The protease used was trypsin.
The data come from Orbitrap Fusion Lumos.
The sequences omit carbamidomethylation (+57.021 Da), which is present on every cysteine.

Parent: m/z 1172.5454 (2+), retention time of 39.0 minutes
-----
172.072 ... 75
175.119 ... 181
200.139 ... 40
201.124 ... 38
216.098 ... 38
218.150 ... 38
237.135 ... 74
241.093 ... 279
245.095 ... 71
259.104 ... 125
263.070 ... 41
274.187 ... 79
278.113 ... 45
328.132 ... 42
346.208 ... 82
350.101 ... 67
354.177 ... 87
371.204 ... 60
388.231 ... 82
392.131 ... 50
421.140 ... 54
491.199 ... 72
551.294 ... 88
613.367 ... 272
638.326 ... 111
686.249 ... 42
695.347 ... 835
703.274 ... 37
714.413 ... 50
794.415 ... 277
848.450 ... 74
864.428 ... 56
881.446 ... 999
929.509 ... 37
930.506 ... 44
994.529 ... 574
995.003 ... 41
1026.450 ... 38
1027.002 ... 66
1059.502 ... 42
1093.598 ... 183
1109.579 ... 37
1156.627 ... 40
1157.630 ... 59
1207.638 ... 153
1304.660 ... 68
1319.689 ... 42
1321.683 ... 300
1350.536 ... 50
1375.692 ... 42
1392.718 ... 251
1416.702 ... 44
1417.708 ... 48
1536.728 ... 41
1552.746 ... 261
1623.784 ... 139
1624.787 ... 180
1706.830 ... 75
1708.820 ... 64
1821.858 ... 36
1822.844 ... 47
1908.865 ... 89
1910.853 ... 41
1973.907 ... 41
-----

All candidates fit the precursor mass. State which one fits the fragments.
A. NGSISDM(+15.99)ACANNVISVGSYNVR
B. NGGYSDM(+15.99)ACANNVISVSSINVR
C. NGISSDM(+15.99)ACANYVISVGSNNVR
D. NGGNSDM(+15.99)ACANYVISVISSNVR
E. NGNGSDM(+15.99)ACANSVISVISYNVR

NGSISDM(+15.99)ACANNVISVGSYNVR, listed as A. b and y ions matched: 18 for A, 4 for B, 9 for C, 4 for D and 6 for E.

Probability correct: 90%
Matched peaks: 175.119 y1; 274.187 y2; 388.231 y3; 551.294 y4; 638.326 y5; 695.347 y6; 794.415 y7; 881.446 y8; 994.529 y9; 1093.598 y10; 1207.638 y11; 1321.683 y12; 1392.718 y13; 1552.746 y14; 1623.784 y15; 172.072 b2; 259.104 b3; 1350.536 b13; 371.204 y3-NH3; 864.428 y8-NH3; 1304.660 y12-NH3; 1375.692 y13-NH3; 1706.830 y16-CH4SO; 1821.858 y17-CH4SO; 241.093 b3-H2O; 354.177 b4-H2O; 703.274 b7-H2O; 201.124 internal SI; 263.070 internal DM(+15.99); 278.113 internal YN; 350.101 internal SDM(+15.99); 421.140 internal SDM(+15.99)A; 1624.787 y15 13C